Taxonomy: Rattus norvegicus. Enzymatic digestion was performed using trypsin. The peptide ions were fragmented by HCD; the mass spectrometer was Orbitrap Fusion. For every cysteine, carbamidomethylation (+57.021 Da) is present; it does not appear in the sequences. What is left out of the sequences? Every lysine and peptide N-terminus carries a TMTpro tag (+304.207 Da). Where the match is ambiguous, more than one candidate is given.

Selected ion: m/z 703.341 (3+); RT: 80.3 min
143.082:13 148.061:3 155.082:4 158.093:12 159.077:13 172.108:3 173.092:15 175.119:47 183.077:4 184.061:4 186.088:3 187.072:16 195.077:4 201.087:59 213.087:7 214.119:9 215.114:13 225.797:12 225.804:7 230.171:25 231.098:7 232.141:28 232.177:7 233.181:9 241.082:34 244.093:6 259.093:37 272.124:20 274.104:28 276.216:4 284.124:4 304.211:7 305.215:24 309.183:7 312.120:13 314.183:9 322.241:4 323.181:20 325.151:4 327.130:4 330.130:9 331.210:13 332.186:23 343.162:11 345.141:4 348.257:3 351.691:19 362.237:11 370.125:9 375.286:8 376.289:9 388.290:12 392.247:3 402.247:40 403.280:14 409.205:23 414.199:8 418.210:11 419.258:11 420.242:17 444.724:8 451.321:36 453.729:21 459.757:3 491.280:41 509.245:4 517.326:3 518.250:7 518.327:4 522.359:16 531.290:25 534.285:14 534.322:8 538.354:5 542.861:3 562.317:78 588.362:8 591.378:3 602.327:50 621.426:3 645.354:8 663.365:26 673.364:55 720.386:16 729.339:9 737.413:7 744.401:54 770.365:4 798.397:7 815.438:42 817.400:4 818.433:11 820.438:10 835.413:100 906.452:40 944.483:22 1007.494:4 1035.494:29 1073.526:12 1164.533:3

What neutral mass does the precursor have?
The expression (m/z − 1.00728) × 3 evaluates to 2107.001 Da.

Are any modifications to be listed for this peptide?
Modifications to report: none.

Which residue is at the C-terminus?
Arginine [R].

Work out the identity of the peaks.
* 143.082 = int. AA
* 155.082 = int. AT-H2O
* 158.093 = y1-NH3
* 159.077 = int. TG
* 173.092 = int. AT
* 175.119 = y1
* 183.077 = int. EA-H2O
* 187.072 = int. DA
* 201.087 = int. EA
* 214.119 = int. AAA
* 215.114 = y2-NH3
* 231.098 = int. EE-CO
* 232.141 = y2
* 241.082 = int. EE-H2O
* 244.093 = int. GDA
* 259.093 = int. EE
* 272.124 = int. EAA
* 274.104 = int. TGD
* 305.215 = cleaved tag
* 312.120 = int. AEE-H2O
* 314.183 = y3-NH3
* 330.130 = int. AEE
* 331.210 = y3
* 343.162 = int. EAAA
* 345.141 = int. ATGD
* 362.237 = b1
* 402.247 = y4
* 491.280 = b2
* 531.290 = y5
* 534.322 = a3
* 562.317 = b3
* 602.327 = y6
* 645.354 = b4-H2O
* 663.365 = b4
* 673.364 = y7
* 720.386 = b5
* 744.401 = y8
* 815.438 = y9
* 817.400 = b6-H2O
* 835.413 = b6
* 906.452 = b7
* 944.483 = y10
* 1007.494 = a8
* 1035.494 = b8
* 1073.526 = y11
* 1164.533 = b9

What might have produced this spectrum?
  GEATGDAEEEAAAAEAVGR [0.99]

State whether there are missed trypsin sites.
No missed cleavages.

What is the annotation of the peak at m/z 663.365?
m/z 663.365 is labelled b4, which refers to the first 4 residues (GEAT), charge 1+.